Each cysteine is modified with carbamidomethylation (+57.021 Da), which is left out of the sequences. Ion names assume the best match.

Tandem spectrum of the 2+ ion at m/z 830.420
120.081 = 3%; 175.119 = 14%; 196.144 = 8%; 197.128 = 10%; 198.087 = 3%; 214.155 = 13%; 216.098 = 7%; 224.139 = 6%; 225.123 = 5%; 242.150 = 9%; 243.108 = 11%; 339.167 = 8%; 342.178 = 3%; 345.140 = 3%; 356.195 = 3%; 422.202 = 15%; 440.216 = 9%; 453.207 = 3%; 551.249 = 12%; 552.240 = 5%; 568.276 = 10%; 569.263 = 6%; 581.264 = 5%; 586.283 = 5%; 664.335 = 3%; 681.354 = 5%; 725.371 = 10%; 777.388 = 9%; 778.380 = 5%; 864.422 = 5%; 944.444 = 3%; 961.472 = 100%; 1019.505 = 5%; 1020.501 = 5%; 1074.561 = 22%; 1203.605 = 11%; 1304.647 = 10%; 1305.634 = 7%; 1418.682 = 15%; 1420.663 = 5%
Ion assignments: 175.119 [y1 +R], 453.207 [y3 +YD], 581.264 [y4 +Q], 777.388 [y6 +PV], 864.422 [y7 +S], 961.472 [y8 +P], 1074.561 [y9 +I], 1203.605 [y10 +E], 1304.647 [y11 +T], 1418.682 [y12 +N], 242.150 [b2 +QL], 356.195 [b3 +N], 586.283 [b5 +TE], 944.444 [y8-17], 224.139 [b2-18], 225.123 [b2-17], 339.167 [b3-17], 440.216 [b4-17], 568.276 [b5-18], 569.263 [b5-17], 681.354 [b6-18], 214.155 [a2], 197.128 [PV internal], 198.087 [NT-18 internal], 216.098 [NT internal], 345.140 [NTE internal]
Plausible peptides:
* QLNTEIPSPVQYDR: high, 99%
Mods: none; Chemical formula: C72H114N20O25; Neutral mass: 1658.825 Da; Residues the ladder does not order: Q1-L2, P9-V10, Y12-D13

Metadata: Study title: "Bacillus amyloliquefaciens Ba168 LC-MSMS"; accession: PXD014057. The material is from Bacillus amyloliquefaciens. Digested with trypsin. The measurements were made on Q Exactive.